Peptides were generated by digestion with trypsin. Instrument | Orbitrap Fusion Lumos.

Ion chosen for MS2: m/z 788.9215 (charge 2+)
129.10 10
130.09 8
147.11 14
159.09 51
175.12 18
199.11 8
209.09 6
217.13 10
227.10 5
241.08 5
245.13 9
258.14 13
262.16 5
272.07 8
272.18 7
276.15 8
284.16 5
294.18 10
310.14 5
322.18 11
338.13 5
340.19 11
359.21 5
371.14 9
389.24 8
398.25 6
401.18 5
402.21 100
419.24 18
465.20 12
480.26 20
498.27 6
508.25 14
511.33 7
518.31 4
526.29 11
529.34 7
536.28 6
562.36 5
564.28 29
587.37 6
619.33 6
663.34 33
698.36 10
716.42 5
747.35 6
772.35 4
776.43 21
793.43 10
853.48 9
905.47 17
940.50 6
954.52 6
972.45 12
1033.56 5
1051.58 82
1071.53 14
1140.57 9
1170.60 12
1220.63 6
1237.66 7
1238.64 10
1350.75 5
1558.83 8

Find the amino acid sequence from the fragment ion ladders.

The 2+ precursor ion, m/z 788.9215, has neutral mass 1575.828 Da.

y ladder from the C-terminus, baseline water + proton = 19.018:
y1 147.11: +128.09 = K
y2 276.15: +129.04 = E
y3 389.24: +113.09 = L/I
y5 587.37: +198.13 = tentatively V + V
y6 716.42: +129.05 = E
y7 853.48: +137.06 = H
y8 954.52: +101.04 = T
y9 1051.58: +97.06 = P
y10 1237.66: +186.08 = W
y11 1350.75: +113.09 = L/I
End of the y ladder to MH+: 226.09 = a gap consistent with E + P

b series (read from the N-terminus; start 1.007, a proton):
b2 227.10: +226.09 = a gap consistent with E + P
b3 340.19: +113.09 = L/I

Partial sequence: [gap 226.09]LWPTHE[gap 198.13]LEK. Any L could be I.

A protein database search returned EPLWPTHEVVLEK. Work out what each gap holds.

Gap 226.09 -> EP (226.095)
Gap 198.13 -> VV (198.137)
Whole peptide: calculated 1575.830 Da, measured 1575.828.

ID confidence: almost certain
Peak assignments:
y1-H2O	129.10
y1-NH3	130.09
y1	147.11
immonium W	159.09
a2	199.11
b2-H2O	209.09
b2	227.10
y2-H2O	258.14
y2	276.15
b3-H2O	322.18
b3	340.19
y3	389.24
LWPT internal	498.27
b4-H2O	508.25
y9²⁺	526.29
PTHEV internal	564.28
y5	587.37
y10²⁺	619.33
PTHEVV internal	663.34
y6	716.42
y7	853.48
y8	954.52
b8-H2O	972.45
y9-H2O	1033.56
y9	1051.58
b9-H2O	1071.53
b10-H2O	1170.60
y10-NH3	1220.63
y10	1237.66
y11	1350.75